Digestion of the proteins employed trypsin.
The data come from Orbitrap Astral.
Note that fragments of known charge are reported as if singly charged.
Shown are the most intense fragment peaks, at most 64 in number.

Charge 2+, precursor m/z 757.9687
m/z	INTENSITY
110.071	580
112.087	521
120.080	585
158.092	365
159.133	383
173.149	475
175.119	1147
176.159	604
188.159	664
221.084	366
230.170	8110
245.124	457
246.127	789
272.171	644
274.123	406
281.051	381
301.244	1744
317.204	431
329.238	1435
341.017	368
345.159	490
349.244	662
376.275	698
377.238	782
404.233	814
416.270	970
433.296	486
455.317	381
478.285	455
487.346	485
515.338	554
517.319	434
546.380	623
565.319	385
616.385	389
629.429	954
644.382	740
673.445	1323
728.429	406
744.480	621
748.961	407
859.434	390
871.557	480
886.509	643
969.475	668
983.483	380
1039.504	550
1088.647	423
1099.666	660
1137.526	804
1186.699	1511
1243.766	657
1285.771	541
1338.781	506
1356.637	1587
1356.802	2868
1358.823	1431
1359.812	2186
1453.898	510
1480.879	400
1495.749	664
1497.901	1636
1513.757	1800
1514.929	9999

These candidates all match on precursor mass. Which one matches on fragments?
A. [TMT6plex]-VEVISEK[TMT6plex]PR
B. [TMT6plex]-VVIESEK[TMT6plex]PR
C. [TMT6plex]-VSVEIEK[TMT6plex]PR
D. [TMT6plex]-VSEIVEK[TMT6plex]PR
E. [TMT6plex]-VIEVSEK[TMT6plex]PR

The answer is [TMT6plex]-VSVEIEK[TMT6plex]PR, option C. Number of matched b and y ions: 7 for A, 7 for B, 12 for C, 9 for D and 7 for E.

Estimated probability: 99%
Explained peaks: 175.12 [y1] | 272.17 [y2] | 629.43 [y3] | 871.56 [y5] | 1099.67 [y7] | 1186.70 [y8] | 329.24 [b1] | 416.27 [b2] | 515.34 [b3] | 644.38 [b4] | 886.51 [b6] | 1243.77 [b7] | 158.09 [y1-NH3] | 301.24 [a1] | 487.35 [a3] | 616.39 [a4] | 748.96 [precursor-H2O++] | 1514.93 [precursor] | 112.09 [imm. R-NH3] | 230.17 [tag ion]